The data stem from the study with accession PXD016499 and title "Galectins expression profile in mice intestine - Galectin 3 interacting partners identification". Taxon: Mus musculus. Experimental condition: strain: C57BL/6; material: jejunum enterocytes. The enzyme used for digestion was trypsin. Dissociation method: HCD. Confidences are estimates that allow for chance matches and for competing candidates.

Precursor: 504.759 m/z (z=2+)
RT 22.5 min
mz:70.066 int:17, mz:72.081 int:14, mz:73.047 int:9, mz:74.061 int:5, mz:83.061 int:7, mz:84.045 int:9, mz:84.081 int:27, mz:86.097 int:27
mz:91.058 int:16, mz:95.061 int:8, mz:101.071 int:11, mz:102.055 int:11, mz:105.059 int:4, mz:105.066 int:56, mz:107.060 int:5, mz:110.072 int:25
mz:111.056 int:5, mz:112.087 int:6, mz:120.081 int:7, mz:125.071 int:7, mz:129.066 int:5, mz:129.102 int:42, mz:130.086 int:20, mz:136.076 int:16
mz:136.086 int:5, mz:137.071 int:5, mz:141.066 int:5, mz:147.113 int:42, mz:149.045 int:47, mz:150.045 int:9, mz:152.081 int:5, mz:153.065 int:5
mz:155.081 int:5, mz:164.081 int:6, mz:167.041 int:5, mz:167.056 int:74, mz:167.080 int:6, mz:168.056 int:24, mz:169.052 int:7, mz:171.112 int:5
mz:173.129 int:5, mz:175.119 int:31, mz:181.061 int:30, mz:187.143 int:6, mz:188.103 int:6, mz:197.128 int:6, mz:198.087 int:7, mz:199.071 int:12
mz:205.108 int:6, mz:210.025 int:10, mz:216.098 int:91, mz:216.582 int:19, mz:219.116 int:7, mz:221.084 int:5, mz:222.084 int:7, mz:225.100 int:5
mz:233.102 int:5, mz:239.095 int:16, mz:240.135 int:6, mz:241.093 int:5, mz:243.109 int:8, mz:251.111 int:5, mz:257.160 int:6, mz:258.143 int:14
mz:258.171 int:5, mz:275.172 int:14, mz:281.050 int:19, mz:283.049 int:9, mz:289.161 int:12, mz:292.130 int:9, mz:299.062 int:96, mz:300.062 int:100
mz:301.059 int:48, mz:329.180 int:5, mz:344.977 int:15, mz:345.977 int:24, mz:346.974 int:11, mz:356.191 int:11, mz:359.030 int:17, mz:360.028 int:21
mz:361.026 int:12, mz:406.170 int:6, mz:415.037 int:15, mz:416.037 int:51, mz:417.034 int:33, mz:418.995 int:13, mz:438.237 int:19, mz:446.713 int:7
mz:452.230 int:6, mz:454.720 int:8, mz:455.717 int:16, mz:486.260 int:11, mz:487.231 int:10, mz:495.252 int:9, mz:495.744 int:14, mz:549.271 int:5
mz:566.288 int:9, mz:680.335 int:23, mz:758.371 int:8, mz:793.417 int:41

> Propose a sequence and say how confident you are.
#1 SQLNQYQK 99%

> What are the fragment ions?
| m/z | ion |
|---|---|
| 216.098 | b2 |
| 147.113 | y1 |
| 129.102 | y1-H2O |
| 793.417 | y6 |
| 86.097 | immonium L/I |
| 84.081 | immonium K-NH3 |
| 680.335 | y5 |
| 130.086 | y1-NH3 |
| 438.237 | y3 |
| 136.076 | immonium Y |
| 258.143 | y2-NH3 |
| 275.172 | y2 |
| 199.071 | b2-NH3 |
| 356.191 | int(QLN) |
| 101.071 | immonium Q |
| 84.045 | immonium Q-NH3 |
| 566.288 | y4 |
| 198.087 | b2-H2O |
| 257.160 | y2-H2O |
| 188.103 | a2 |
| 406.170 | int(NQY) |
| 329.180 | b3 |
| 549.271 | y4-NH3 |

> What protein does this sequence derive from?
Protein POF1B (Pof1b, Q8K4L4), residues 478 to 485.

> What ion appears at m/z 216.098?
Ion b2 is the peak at m/z 216.098: the first 2 residues (SQ), charge 1+.

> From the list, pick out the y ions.
y1, y2, y3, y4, y5 and y6.